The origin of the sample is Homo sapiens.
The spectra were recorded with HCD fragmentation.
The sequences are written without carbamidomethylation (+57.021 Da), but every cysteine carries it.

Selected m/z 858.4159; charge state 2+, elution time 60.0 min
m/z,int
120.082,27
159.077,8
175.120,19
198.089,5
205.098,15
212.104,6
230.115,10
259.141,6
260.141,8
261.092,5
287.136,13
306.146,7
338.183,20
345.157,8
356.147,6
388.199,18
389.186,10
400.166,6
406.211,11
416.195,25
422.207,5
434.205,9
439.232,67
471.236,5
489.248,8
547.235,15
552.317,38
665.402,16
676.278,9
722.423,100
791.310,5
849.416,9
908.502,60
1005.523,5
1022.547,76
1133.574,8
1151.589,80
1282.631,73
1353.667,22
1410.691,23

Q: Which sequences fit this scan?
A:
1) FGTGAMENWGLITYR [99%]

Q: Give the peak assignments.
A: 175.12 y1 +R | 338.18 y2 +Y | 439.23 y3 +T | 552.32 y4 +I | 665.40 y5 +L | 722.42 y6 +G | 908.50 y7 +W | 1022.55 y8 +N | 1151.59 y9 +E | 1282.63 y10 +M | 1353.67 y11 +A | 1410.69 y12 +G | 205.10 b2 +FG | 306.15 b3 +T | 434.21 b5 +GA | 422.21 y3-NH3 | 1005.52 y8-NH3 | 1133.57 y9-H2O | 345.16 b4-H2O | 416.20 b5-H2O | 547.24 b6-H2O | 676.28 b7-H2O | 791.31 b8-NH3 | 406.21 a5 | 849.42 prec-H2O++ | 159.08 internal-GT | 212.10 internal-TGA-H2O | 230.12 internal-TGA | 261.09 internal-ME | 287.14 internal-GTGA | 471.24 internal-NWGL | 120.08 immonium F

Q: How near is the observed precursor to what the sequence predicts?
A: That is an error of +2.1 ppm, since the calculated m/z is 858.4141.